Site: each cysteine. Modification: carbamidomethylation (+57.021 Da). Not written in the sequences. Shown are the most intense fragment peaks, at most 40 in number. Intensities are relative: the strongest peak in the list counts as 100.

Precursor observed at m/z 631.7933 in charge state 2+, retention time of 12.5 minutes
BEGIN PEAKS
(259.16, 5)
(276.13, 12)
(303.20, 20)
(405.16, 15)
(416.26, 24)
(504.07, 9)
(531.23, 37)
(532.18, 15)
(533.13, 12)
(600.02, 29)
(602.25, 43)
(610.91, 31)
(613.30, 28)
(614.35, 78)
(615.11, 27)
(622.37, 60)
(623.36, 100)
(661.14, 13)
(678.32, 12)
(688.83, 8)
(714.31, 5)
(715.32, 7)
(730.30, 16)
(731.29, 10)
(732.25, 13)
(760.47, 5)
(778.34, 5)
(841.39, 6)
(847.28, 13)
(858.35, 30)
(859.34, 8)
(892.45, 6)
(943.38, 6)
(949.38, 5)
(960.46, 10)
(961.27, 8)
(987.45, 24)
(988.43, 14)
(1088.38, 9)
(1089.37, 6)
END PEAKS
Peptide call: M(+15.99)QEQQADIQR
Match confidence: high
Runners-up: none close
Precursor mass error: -0.0 ppm | Matched intensity: 56% | Measured neutral mass: 1261.572 Da | Order taken from the database: M1-Q2
Ions assigned:
- p-H2O 2+, 622.37
- y5, 602.25
- y4, 531.23
- y7, 858.35
- y3, 416.26
- y8, 987.45
- y2, 303.20
- y6, 730.30
- b3, 405.16
- y4 M+1, 532.18
- y8 M+1, 988.43
- b7, 847.28
- b5, 661.14
- b6, 732.25
- b2, 276.13
- b4, 533.13
- b8, 960.46
- y6 M+1, 731.29
- b9, 1088.38
- y7 M+1, 859.34
- b8 M+1, 961.27
- b6-NH3, 715.32
- b8-NH3, 943.38
- y7-NH3, 841.39
- b9 M+1, 1089.37
- b6-H2O, 714.31
- b2-NH3, 259.16

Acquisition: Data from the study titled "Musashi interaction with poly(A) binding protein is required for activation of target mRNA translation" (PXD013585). The sample comes from Xenopus laevis. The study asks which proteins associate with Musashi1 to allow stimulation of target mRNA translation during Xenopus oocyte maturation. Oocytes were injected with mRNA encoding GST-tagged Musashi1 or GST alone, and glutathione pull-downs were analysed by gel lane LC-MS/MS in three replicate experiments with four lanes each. Experimental condition: material: oocytes; extract: glutathione pull-down, in-gel tryptic digest. The digestion used trypsin. Mass spectrometer: LTQ Orbitrap Velos. Fragment tolerance: 0.5 m/z.